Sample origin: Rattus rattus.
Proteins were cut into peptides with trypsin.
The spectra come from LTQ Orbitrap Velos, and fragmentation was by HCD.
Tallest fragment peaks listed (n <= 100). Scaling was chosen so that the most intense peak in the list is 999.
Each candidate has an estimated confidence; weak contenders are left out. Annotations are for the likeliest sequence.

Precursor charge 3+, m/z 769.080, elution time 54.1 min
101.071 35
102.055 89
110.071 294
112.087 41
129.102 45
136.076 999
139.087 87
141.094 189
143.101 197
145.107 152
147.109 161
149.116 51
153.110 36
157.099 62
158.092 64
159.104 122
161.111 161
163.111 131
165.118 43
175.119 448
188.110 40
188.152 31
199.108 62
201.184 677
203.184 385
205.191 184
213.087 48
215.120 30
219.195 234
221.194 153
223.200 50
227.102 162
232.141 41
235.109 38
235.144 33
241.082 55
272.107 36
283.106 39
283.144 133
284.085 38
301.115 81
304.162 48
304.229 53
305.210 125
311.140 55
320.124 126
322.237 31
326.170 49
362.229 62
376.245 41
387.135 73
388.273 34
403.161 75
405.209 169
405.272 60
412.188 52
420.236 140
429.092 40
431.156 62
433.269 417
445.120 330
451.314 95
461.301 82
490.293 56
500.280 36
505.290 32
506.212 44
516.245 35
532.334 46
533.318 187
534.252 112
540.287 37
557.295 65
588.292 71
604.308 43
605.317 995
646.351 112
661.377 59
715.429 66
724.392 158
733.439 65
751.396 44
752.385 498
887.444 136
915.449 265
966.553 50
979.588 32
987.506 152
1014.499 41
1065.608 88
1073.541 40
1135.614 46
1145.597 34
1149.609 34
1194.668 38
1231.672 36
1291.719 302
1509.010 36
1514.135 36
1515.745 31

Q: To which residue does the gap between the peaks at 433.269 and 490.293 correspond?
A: Peak-to-peak difference 57.024; matches glycine (G), residue mass 57.021.

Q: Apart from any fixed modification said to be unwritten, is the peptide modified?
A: Reportable modification: yes; an iTRAQ 8-plex tag on the N-terminus and an iTRAQ 8-plex tag on K10.

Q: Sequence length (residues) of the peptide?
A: Residue count: 14.

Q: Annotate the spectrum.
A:
* 175.119 = y1
* 304.162 = y2
* 405.209 = y3
* 534.252 = y4
* 966.553 = y5
* 1065.608 = y6
* 533.318 = y6^2+
* 1194.668 = y7
* 1291.719 = y8
* 646.351 = y8^2+
* 433.269 = b1
* 490.293 = b2
* 605.317 = b3
* 752.385 = b4
* 915.449 = b5
* 158.092 = y1-NH3
* 516.245 = y4-H2O
* 588.292 = b3-NH3
* 405.272 = a1
* 724.392 = a4
* 887.444 = a5
* 199.108 = int. PE-CO
* 227.102 = int. PE
* 283.144 = int. FY-CO
* 311.140 = int. FY
* 320.124 = int. GDF
* 326.170 = int. VPE
* 101.071 = imm. Q
* 102.055 = imm. E
* 112.087 = imm. R-NH3
* 136.076 = imm. Y
* 305.210 = whole tag

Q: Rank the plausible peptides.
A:
#1 [+304.2054]-QGDFYVPEVK[+304.2054]ETER (confidence 99%)

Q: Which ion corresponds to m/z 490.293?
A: The peak at m/z 490.293 is the ion b2, which here means the first 2 residues (QG), charge 1+.

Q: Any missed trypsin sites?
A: 1 in total, after K10.